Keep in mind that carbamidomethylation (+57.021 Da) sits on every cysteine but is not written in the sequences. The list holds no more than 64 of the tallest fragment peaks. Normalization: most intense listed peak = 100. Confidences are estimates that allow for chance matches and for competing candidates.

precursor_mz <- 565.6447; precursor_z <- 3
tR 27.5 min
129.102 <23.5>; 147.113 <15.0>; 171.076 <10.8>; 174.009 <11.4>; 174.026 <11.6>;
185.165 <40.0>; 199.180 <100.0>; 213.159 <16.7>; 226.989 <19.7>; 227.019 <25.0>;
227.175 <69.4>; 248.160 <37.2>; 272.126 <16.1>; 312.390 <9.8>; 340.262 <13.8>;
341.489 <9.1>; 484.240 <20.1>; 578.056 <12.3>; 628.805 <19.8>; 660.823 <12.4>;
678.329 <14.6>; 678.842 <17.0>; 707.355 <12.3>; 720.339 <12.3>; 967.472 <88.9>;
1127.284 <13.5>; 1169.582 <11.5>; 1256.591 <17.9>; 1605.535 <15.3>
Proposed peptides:
- LLIVSTTPYSEKDTK | 99%
Modifications: none
Theoretical neutral mass: 1693.9138 Da
Precursor mass error: -0.9 ppm
Matched intensity: 72%
From protein: RuvB-like 2 (RUVBL2, Q9Y230)
Protein positions: 354-368
Species: Homo sapiens
Observed mass: 1693.912 Da
Order taken from the database: P8-Y9, S10-D13
Annotation: y1-H2O (129.10), y1 (147.11), internal-IV-CO (185.17), a2 (199.18), internal-IV (213.16), b2 (227.18), y2 (248.16), b3 (340.26), y8²⁺ (484.24), y11²⁺ (628.81), y12²⁺ (678.33), y6 (707.36), y8 (967.47), y10 (1169.58), y11 (1256.59)

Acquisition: The sample analysed here came from Homo sapiens. Conditions of this sample: treatment: bait: KAT6A-P300 fusion. The protease here was trypsin. MS instrument: Orbitrap Exploris 480 | fragmentation: HCD.